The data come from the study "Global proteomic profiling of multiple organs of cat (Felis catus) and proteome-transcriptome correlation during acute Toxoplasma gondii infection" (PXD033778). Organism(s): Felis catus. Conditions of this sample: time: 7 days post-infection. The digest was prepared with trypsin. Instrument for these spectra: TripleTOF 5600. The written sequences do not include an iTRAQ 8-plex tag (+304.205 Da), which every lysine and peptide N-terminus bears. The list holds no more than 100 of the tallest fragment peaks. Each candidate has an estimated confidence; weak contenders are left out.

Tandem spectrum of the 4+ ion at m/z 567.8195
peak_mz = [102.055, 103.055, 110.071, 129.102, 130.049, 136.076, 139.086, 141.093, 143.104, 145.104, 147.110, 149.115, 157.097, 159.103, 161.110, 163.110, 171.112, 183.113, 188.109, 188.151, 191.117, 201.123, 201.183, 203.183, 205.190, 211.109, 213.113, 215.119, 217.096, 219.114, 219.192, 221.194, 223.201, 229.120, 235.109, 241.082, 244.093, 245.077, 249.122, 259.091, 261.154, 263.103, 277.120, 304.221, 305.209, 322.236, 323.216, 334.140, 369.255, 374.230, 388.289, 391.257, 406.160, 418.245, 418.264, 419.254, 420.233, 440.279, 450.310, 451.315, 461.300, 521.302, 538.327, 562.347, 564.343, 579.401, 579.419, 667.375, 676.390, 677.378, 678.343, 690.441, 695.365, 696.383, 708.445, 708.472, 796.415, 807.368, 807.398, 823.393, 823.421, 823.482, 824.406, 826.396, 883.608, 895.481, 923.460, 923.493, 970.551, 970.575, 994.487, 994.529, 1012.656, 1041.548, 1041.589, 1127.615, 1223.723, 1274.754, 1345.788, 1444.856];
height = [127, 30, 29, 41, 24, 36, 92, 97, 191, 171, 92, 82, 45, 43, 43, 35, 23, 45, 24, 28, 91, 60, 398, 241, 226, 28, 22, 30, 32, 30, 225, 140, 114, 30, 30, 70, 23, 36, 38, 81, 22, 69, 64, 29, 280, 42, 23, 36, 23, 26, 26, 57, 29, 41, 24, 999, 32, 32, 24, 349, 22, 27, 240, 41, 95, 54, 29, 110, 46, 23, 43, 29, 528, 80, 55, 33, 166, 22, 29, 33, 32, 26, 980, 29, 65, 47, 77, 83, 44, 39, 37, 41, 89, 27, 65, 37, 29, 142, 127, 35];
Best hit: NFEEVAFDEKK, confident, 99%
Mods: only the fixed ones | Precursor mass error: -3.4 ppm | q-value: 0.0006 | Protein's organism: Felis catus | Observed mass: 2267.249 Da | Residues whose order the peaks leave open: F2-E3
Explained peaks: 419.254 b1, 824.406 b4, 695.365 b3, 451.315 y1, 305.209 intact tag, 538.327 a2, 796.415 a4, 1274.754 y5, 102.055 Imm-E, 1345.788 y6, 667.375 a3, 564.343 y4++, 191.117 int. AF-CO, 1012.656 y3, 259.091 int. EE, 241.082 int. EE-H2O, 263.103 int. FD, 883.608 y2, 277.120 int. FE, 201.123 int. EV-CO, 391.257 a1, 678.343 b3-NH3, 562.347 int. EK, 249.122 int. FE-CO, 245.077 int. DE, 334.140 int. AFD, 1444.856 y7, 229.120 int. EV, 219.114 int. AF, 406.160 int. FEE, 211.109 int. EV-H2O, 171.112 int. VA, 677.378 int. DEK